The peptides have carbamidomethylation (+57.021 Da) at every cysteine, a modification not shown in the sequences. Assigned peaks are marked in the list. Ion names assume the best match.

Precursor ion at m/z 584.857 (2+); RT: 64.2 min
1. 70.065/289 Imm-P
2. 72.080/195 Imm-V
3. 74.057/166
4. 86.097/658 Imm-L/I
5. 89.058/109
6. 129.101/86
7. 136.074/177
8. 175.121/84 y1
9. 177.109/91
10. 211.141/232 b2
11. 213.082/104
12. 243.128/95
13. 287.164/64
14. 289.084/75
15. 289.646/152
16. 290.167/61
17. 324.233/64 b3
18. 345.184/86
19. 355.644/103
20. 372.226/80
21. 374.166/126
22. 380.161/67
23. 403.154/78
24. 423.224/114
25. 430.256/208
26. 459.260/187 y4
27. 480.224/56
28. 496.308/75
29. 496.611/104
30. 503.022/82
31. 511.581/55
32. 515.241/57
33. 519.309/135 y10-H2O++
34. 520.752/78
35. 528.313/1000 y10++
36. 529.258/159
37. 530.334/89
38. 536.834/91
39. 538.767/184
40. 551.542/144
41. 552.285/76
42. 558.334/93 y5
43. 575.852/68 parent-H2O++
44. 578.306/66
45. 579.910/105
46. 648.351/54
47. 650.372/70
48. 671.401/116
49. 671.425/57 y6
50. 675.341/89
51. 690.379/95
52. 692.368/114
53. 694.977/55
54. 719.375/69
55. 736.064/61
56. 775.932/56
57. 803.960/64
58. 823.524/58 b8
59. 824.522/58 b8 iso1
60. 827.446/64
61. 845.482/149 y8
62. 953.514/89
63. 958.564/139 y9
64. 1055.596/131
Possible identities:
1. IPLSSLVIGNR [0.99]
Modifications: none
Formula: C52H93N15O15
Bonds covered: 8 of 10
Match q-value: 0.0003

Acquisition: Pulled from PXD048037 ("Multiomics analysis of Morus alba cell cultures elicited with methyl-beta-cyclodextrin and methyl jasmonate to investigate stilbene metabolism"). Origin (species): Morus alba. Sample conditions: material: suspension culture cells; extract: total protein, phenol extraction, tryptic digest; treatment: control (unelicited); time: 72 h. The sample was digested using trypsin. Peptides were fragmented with CID and the spectra were recorded on 6550 iFunnel Q-TOF LC/MS.